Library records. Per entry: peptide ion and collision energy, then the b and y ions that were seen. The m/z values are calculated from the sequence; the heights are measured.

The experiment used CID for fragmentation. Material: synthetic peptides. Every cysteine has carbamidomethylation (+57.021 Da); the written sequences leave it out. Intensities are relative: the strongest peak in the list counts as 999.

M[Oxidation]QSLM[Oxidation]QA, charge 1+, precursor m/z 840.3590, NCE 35
276.101 Th, 140 "b2"
363.133 Th, 80 "b3"
365.149 Th, 400 "y3"
476.217 Th, 270 "b4"
478.233 Th, 160 "y4"
565.265 Th, 380 "y5"
623.253 Th, 769 "b5"
693.324 Th, 30 "y6"
751.311 Th, 999 "b6"

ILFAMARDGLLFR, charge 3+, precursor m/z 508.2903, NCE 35
227.175 Th, 80 "b2"
374.244 Th, 10 "b3"
435.271 Th, 20 "y3"
474.275 Th, 30 "y8++"
539.795 Th, 40 "y9++"
544.800 Th, 30 "b10++"
575.313 Th, 50 "y10++"
576.321 Th, 40 "b5"
648.848 Th, 999 "y11++"
705.390 Th, 60 "y12++"

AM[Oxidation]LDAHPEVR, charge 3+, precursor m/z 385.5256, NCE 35
137.597 Th, 120 "y2++"
202.119 Th, 70 "y3++"
219.080 Th, 100 "b2"
250.645 Th, 100 "y4++"
274.187 Th, 10 "y2"
319.174 Th, 20 "y5++"
328.147 Th, 50 "b6++"
332.164 Th, 40 "b3"
354.693 Th, 250 "y6++"
376.673 Th, 70 "b7++"
412.206 Th, 130 "y7++"
447.191 Th, 60 "b4"
468.749 Th, 999 "y8++"
500.283 Th, 100 "y4"
542.266 Th, 110 "y9++"
655.287 Th, 20 "b6"

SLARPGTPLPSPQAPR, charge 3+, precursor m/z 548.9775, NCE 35
201.123 Th, 20 "b2"
272.172 Th, 10 "y2"
284.664 Th, 120 "y5++"
343.209 Th, 20 "y3"
376.706 Th, 709 "y7++"
390.722 Th, 180 "b8++"
428.262 Th, 20 "b4"
433.248 Th, 290 "y8++"
447.264 Th, 999 "b9++"
471.267 Th, 20 "y4"
481.775 Th, 110 "y9++"
495.790 Th, 50 "b10++"
532.298 Th, 20 "y10++"
539.306 Th, 130 "b11++"
568.320 Th, 160 "y5"
609.336 Th, 20 "y12++"
655.352 Th, 40 "y6"
683.383 Th, 90 "b7"
687.380 Th, 20 "b14++"
722.905 Th, 130 "y14++"
735.907 Th, 30 "b15++"
752.405 Th, 699 "y7"
893.520 Th, 470 "b9"

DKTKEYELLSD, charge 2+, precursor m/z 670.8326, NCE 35
221.077 Th, 195 "y2"
244.129 Th, 87 "b2"
301.661 Th, 22 "b5++"
334.161 Th, 119 "y3"
345.177 Th, 87 "b3"
383.193 Th, 22 "b6++"
447.245 Th, 87 "y4"
447.714 Th, 33 "b7++"
473.272 Th, 109 "b4"
498.748 Th, 22 "y8++"
504.256 Th, 261 "b8++"
549.272 Th, 43 "y9++"
560.798 Th, 793 "b9++"
576.288 Th, 119 "y5"
602.314 Th, 228 "b5"
604.314 Th, 999 "b10++"
613.319 Th, 337 "y10++"
739.351 Th, 185 "y6"
765.378 Th, 293 "b6"
868.393 Th, 119 "y7"
894.420 Th, 380 "b7"
996.488 Th, 130 "y8"
1007.504 Th, 597 "b8"
1097.536 Th, 261 "y9"
1120.589 Th, 727 "b9"
1207.620 Th, 11 "b10"

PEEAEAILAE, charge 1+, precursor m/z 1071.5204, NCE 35
356.145 Th, 90 "b3"
427.182 Th, 150 "b4"
445.266 Th, 10 "y4"
556.225 Th, 160 "b5"
627.262 Th, 420 "b6"
740.346 Th, 809 "b7"
853.430 Th, 979 "b8"
924.467 Th, 999 "b9"

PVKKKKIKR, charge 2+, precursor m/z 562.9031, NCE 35
175.119 Th, 140 "y1"
197.128 Th, 70 "b2"
303.214 Th, 50 "y2"
325.223 Th, 130 "b3"
400.795 Th, 100 "y6++"
416.298 Th, 140 "y3"
453.318 Th, 130 "b4"
464.843 Th, 999 "y7++"
475.847 Th, 20 "b8++"
514.377 Th, 260 "y8++"
544.393 Th, 569 "y4"
581.413 Th, 100 "b5"
672.488 Th, 829 "y5"
709.508 Th, 90 "b6"
800.583 Th, 729 "y6"
822.592 Th, 140 "b7"
928.678 Th, 270 "y7"
950.687 Th, 300 "b8"
1027.746 Th, 10 "y8"

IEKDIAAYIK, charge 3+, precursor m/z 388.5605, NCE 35
130.602 Th, 20 "y2++"
147.113 Th, 50 "y1"
186.118 Th, 10 "b3++"
212.134 Th, 30 "y3++"
243.134 Th, 140 "b2"
247.652 Th, 100 "y4++"
260.197 Th, 80 "y2"
283.171 Th, 140 "y5++"
300.174 Th, 80 "b5++"
335.692 Th, 280 "b6++"
339.713 Th, 30 "y6++"
371.229 Th, 519 "b3"
423.260 Th, 380 "y3"
452.742 Th, 80 "b8++"
461.274 Th, 490 "y8++"
486.256 Th, 80 "b4"
494.297 Th, 999 "y4"
509.284 Th, 20 "b9++"
525.795 Th, 529 "y9++"
565.334 Th, 260 "y5"
599.340 Th, 100 "b5"
670.377 Th, 70 "b6"
678.419 Th, 20 "y6"
741.414 Th, 20 "b7"
793.445 Th, 40 "y7"
904.477 Th, 20 "b8"

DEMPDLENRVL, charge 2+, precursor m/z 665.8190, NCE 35
231.170 Th, 30 "y2"
245.077 Th, 300 "b2"
315.682 Th, 10 "y5++"
372.224 Th, 10 "y6++"
376.117 Th, 190 "b3"
387.271 Th, 60 "y3"
473.170 Th, 30 "b4"
478.264 Th, 749 "y8++"
501.314 Th, 180 "y4"
543.784 Th, 629 "y9++"
550.737 Th, 200 "b9++"
588.197 Th, 30 "b5"
600.272 Th, 999 "b10++"
608.306 Th, 120 "y10++"
630.357 Th, 280 "y5"
701.281 Th, 120 "b6"
743.441 Th, 80 "y6"
830.324 Th, 110 "b7"
858.468 Th, 70 "y7"
944.367 Th, 30 "b8"
955.521 Th, 999 "y8"
1086.561 Th, 110 "y9"
1100.468 Th, 100 "b9"
1199.536 Th, 40 "b10"